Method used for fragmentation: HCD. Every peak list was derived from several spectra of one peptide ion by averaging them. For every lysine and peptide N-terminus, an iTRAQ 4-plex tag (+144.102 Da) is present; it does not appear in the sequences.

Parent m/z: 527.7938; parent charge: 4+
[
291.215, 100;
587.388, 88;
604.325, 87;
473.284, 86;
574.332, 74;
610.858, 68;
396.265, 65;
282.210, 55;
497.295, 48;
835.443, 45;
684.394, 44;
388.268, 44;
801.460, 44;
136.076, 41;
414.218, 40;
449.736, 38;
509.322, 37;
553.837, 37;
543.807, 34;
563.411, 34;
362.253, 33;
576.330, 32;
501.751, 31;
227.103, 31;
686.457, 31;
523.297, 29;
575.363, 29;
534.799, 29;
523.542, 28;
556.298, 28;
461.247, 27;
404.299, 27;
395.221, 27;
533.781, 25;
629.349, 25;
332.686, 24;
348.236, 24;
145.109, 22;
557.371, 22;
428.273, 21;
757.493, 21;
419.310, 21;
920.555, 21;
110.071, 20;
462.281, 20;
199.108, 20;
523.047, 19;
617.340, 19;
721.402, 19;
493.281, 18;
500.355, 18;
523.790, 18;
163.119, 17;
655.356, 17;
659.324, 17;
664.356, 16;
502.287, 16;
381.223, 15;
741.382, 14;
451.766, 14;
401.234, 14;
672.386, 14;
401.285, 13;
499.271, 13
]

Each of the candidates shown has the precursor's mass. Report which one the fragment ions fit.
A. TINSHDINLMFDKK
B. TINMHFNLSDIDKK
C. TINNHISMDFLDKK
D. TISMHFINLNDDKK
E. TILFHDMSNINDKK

Chosen: B (TINMHFNLSDIDKK).

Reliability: very high, 99%
Fragment ions: 110.071: immonium H, 145.109: intact tag, 282.210: y2++, 291.215: y1+, 396.265: y4++, 473.284: b3+, 497.295: y6++, 501.751: b7++, 502.287: y10+++, 523.542: parent-NH3++++, 523.790: parent-NH3++++ isotope, 553.837: y7++, 563.411: y2+, 576.330: a4+, 604.325: b4+, 610.858: y8++, 659.324: b10++, 684.394: y9++, 741.382: b5+